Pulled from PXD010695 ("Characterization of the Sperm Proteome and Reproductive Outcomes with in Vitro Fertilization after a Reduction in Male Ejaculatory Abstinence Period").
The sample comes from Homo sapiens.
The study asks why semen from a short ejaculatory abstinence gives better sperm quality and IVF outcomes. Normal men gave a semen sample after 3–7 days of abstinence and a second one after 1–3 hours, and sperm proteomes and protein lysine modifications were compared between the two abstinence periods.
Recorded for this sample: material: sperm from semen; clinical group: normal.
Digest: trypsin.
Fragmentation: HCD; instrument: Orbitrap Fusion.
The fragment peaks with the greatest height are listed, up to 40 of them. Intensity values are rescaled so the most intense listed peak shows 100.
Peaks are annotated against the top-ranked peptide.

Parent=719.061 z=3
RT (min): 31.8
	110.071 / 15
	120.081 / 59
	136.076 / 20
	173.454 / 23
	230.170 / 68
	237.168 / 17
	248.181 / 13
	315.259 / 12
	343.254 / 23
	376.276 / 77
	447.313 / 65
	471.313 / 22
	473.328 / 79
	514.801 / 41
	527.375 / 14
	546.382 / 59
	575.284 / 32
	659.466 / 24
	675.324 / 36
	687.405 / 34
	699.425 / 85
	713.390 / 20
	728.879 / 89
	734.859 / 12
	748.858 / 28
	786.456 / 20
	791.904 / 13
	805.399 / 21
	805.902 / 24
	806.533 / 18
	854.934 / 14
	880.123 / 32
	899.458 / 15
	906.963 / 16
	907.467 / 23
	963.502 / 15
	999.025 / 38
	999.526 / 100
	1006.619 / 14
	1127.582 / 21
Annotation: 376.276 y1 +K(+229.16), 447.313 y2 +A, 546.382 y3 +V, 659.466 y4 +I, 806.533 y5 +F, 1006.619 y7 +AE, 728.879 y11²⁺, 906.963 y14²⁺ +QLD, 343.254 b1 +(+229.16)-L, 471.313 b2 +Q, 699.425 b4 +LD, 786.456 b5 +S, 315.259 a1, 713.390 precursor-NH3³⁺, 120.081 immonium F, 230.170 intact tag, 907.467 y14²⁺+i
Peptide call: (+229.16)-LQLDSPEDAEFIVAK(+229.16) plus a sodium ion in place of a proton (+21.982 Da), site not determined (90%)
Organism: Homo sapiens